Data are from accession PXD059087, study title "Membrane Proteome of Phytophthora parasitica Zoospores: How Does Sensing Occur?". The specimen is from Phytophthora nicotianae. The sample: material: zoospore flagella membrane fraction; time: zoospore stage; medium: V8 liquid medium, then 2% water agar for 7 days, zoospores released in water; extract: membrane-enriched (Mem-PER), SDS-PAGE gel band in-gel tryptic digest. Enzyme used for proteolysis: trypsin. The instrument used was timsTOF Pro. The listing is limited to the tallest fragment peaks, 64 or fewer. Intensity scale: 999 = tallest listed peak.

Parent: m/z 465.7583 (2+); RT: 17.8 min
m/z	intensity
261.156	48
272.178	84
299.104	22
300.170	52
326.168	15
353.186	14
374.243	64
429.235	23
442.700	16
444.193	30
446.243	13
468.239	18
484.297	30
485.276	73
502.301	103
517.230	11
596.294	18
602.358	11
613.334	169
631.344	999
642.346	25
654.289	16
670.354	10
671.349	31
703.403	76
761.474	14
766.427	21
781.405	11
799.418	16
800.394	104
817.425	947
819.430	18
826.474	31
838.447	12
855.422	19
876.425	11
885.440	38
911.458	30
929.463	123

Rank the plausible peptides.
LWEQLNK, 0.99

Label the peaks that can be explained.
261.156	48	y2
272.178	84	a2
299.104	22	n/a
300.170	52	b2
326.168	15	n/a
353.186	14	n/a
374.243	64	y3
429.235	23	n/a
442.700	16	n/a
444.193	30	int. WEQ
446.243	13	n/a
468.239	18	n/a
484.297	30	n/a
485.276	73	y4-NH3
502.301	103	y4
517.230	11	n/a
596.294	18	n/a
602.358	11	n/a
613.334	169	y5-H2O
631.344	999	y5
642.346	25	n/a
654.289	16	n/a
670.354	10	b5
671.349	31	n/a
703.403	76	n/a
761.474	14	n/a
766.427	21	n/a
781.405	11	n/a
799.418	16	y6-H2O
800.394	104	y6-NH3
817.425	947	y6
819.430	18	n/a
826.474	31	n/a
838.447	12	n/a
855.422	19	n/a
876.425	11	n/a
885.440	38	n/a
911.458	30	n/a
929.463	123	n/a

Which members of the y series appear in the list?
y2, y3, y4, y5 and y6.